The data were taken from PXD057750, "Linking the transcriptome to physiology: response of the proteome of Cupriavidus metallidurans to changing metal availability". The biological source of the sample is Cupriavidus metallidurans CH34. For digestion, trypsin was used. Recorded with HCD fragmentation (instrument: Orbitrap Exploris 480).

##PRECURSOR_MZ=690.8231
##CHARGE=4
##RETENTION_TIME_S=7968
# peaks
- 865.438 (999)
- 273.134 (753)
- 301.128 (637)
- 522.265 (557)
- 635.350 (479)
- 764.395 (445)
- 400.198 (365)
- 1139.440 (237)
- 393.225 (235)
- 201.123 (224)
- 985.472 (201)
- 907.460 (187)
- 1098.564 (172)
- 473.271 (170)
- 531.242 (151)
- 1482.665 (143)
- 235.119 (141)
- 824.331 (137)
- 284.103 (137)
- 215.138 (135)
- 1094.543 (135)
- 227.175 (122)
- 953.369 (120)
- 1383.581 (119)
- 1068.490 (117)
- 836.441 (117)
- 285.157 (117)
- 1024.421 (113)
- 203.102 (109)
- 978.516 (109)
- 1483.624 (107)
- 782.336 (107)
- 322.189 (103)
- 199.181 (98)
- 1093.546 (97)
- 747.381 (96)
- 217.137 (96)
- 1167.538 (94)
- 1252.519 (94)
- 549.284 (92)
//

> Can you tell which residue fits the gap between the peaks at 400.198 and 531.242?
The gap amounts to 131.044; the matching residue is methionine (M) at residue mass 131.040.

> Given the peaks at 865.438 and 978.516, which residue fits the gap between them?
A residue mass of 113.084, that of leucine or isoleucine (L/I), matches the observed gap of 113.078.

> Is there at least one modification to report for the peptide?
Yes. Modification list: carbamidomethylation on C11.

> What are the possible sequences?
NWVMIPHVTNC[+57.0215]DEADITELEAFR (firm)

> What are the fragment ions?
  322.189 y2
  393.225 y3
  522.265 y4
  635.350 y5
  764.395 y6
  865.438 y7
  978.516 y8
  1093.546 y9
  301.128 b2
  400.198 b3
  531.242 b4
  284.103 b2-NH3
  273.134 a2
  201.123 internal VT
  215.138 internal IT
  235.119 internal PH

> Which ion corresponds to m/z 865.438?
That's y7 at m/z 865.438, in other words the last 7 residues (TELEAFR), charge 1+.